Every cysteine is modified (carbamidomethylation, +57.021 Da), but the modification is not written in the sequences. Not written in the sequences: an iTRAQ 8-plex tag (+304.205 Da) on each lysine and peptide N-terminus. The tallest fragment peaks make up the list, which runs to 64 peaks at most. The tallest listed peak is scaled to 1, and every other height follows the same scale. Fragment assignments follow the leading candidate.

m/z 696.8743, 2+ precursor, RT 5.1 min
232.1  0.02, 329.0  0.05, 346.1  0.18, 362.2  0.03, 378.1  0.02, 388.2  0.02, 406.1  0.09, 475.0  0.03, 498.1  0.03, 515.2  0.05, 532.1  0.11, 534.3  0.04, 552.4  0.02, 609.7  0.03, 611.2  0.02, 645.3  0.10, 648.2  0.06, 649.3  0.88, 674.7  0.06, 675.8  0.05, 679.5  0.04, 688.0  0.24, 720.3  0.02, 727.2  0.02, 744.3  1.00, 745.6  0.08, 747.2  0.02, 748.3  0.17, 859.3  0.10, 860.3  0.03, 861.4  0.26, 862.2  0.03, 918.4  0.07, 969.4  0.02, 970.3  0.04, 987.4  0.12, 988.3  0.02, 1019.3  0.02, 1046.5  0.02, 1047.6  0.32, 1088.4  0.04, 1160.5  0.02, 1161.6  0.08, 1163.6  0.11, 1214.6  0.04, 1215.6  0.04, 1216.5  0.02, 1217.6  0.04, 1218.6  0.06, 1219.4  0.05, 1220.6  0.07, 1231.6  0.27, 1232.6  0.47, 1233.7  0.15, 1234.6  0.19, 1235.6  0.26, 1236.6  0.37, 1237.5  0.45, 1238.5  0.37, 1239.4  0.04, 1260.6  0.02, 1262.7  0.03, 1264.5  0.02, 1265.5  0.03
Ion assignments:
- 232.1: y2
- 346.1: y3
- 475.0: y4
- 532.1: y5
- 645.3: y6
- 744.3: y7
- 859.3: y8
- 987.4: y9
- 406.1: b1
- 534.3: b2
- 649.3: b3
- 748.3: b4
- 861.4: b5
- 918.4: b6
- 1047.6: b7
- 1161.6: b8
- 1218.6: b9
- 329.0: y3-NH3
- 515.2: y5-NH3
- 727.2: y7-NH3
- 969.4: y9-H2O
- 970.3: y9-NH3
- 378.1: a1
- 688.0: prec-H2O++
- 860.3: y8 iso1
- 988.3: y9 iso1
- 1219.4: b9 iso1
Top candidate: TQDVLGENGR, 99%
Mods: only the fixed ones; Chemical formula: C50[13C]7H97N18[15N]O21; Matched intensity: 54%; Backbone bonds with an ion: 9 of 9; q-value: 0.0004; Source protein: Small ribosomal subunit protein uS3 (RPS3, P05750); Organism: Saccharomyces cerevisiae; Measured neutral mass: 1391.734 Da; Residues the ladder does not order: none

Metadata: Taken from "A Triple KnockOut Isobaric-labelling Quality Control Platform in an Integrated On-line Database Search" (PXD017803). Sample from Saccharomyces cerevisiae. Digestion was done with trypsin. These are CID spectra. Fragment m/z values are accurate only to about 0.5.